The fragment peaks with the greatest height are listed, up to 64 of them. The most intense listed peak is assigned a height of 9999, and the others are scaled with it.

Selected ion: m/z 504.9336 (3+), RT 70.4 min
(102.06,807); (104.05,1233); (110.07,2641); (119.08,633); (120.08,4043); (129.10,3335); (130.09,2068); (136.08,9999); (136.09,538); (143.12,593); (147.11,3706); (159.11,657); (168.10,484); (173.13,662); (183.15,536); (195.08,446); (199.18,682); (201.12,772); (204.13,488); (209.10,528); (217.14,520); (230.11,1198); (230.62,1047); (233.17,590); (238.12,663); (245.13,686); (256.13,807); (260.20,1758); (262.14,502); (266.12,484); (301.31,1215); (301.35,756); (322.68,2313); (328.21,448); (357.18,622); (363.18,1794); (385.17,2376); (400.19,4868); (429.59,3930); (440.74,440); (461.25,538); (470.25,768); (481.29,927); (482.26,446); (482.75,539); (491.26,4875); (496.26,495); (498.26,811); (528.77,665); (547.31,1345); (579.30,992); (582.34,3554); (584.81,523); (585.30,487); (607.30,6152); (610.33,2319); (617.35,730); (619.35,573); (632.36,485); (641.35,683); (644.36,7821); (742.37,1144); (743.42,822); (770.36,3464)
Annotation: imm E (102.06) | imm H (110.07) | imm F (120.08) | y1-H2O (129.10) | y1-NH3 (130.09) | imm Y (136.08) | y1 (147.11) | b2 (209.10) | b5^2 (230.62) | internal PSA-H2O (238.12) | internal PF (245.13) | internal PSA (256.13) | y2 (260.20) | b3 (266.12) | y6^2 (322.68) | b4 (363.18) | internal PSAE (385.17) | internal PSAEL (498.26) | y5 (547.31) | a6 (579.30) | b6 (607.30) | y6 (644.36) | a7 (742.37) | b7 (770.36)
Candidates:
1. HAGPPFYVPSAELK (confidence 99%)
PTMs: none; Elemental formula: C72H105N17O19; Monoisotopic mass: 1511.7773 Da; Error: +1.1 ppm; Share of listed intensity explained: 59%; Bond coverage: 10 of 13; Source protein: Thiopurine S-methyltransferase (Tpmt, O55060); Order not fixed by the main ion series: H1-A2, S10-E12

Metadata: Species sampled: Mus musculus. Sample details: strain: C57BL/10J; extract: SDS lysate, MED FASP LysC and trypsin digest. Cleavage enzyme: trypsin. The measurements used Q Exactive HF as the mass spectrometer and HCD for fragmentation.